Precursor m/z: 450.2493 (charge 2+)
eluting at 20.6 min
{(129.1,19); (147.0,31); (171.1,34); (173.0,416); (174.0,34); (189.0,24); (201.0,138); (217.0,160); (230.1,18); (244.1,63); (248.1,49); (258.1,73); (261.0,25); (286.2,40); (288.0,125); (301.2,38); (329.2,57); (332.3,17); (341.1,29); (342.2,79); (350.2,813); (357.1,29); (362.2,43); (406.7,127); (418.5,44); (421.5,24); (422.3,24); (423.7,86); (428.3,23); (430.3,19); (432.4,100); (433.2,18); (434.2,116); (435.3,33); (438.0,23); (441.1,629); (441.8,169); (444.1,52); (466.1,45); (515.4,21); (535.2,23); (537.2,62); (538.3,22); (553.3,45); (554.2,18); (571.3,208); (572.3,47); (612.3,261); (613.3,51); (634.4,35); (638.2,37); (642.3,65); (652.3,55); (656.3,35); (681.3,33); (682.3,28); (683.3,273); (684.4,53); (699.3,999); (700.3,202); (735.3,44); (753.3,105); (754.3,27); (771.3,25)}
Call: SLGAHSVTK (prob. 99%)
Modified residues: none | Formula: C38H66N12O13 | Matched intensity: 66% | Cleavage: one end was not made by the enzyme
Peak labels:
{(129.1,19) <y1-H2O>; (147.0,31) <y1>; (171.1,34) <unknown>; (173.0,416) <a2>; (174.0,34) <unknown>; (189.0,24) <unknown>; (201.0,138) <b2>; (217.0,160) <unknown>; (230.1,18) <unknown>; (244.1,63) <unknown>; (248.1,49) <y2>; (258.1,73) <b3>; (261.0,25) <unknown>; (286.2,40) <unknown>; (288.0,125) <unknown>; (301.2,38) <a4>; (329.2,57) <unknown>; (332.3,17) <unknown>; (341.1,29) <unknown>; (342.2,79) <unknown>; (350.2,813) <y7^2>; (357.1,29) <unknown>; (362.2,43) <unknown>; (406.7,127) <y8^2>; (418.5,44) <unknown>; (421.5,24) <unknown>; (422.3,24) <unknown>; (423.7,86) <unknown>; (428.3,23) <unknown>; (430.3,19) <unknown>; (432.4,100) <unknown>; (433.2,18) <unknown>; (434.2,116) <y4>; (435.3,33) <y4+i>; (438.0,23) <unknown>; (441.1,629) <precursor-H2O^2>; (441.8,169) <unknown>; (444.1,52) <unknown>; (466.1,45) <b5>; (515.4,21) <unknown>; (535.2,23) <b6-H2O>; (537.2,62) <unknown>; (538.3,22) <unknown>; (553.3,45) <unknown>; (554.2,18) <unknown>; (571.3,208) <y5>; (572.3,47) <y5+i>; (612.3,261) <unknown>; (613.3,51) <unknown>; (634.4,35) <b7-H2O>; (638.2,37) <unknown>; (642.3,65) <y6>; (652.3,55) <b7>; (656.3,35) <unknown>; (681.3,33) <y7-H2O>; (682.3,28) <unknown>; (683.3,273) <unknown>; (684.4,53) <unknown>; (699.3,999) <y7>; (700.3,202) <y7+i>; (735.3,44) <b8-H2O>; (753.3,105) <b8>; (754.3,27) <b8+i>; (771.3,25) <unknown>}

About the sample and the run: Recorded for this sample: run type: standard; material: synthetic tryptic peptide pool. Instrument: Orbitrap Fusion ETD (fragmentation by CID). Fragment masses are of low resolution, good to about 0.5 m/z. Sample: chemically synthesised peptides.